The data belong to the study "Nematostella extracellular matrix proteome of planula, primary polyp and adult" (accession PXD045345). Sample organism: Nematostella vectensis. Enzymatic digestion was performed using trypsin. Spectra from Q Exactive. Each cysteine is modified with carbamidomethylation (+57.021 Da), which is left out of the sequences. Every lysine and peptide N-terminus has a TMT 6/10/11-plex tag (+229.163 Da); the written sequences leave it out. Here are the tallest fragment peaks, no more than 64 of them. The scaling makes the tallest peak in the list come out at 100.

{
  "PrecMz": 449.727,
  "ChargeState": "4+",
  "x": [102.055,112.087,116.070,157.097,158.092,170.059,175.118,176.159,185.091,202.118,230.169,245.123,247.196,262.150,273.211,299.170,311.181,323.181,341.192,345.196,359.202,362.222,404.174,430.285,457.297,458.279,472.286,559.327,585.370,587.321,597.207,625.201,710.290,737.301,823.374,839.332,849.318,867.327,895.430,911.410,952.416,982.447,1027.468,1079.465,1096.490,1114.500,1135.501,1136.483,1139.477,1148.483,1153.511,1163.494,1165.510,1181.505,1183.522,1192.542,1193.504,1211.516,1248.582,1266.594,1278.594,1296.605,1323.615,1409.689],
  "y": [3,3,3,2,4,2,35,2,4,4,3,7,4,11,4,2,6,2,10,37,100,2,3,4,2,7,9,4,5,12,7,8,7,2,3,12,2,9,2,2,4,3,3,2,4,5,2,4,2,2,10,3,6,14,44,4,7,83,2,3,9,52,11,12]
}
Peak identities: no ion series assigned
Peptide: unassigned
Observed mass: 1794.879 Da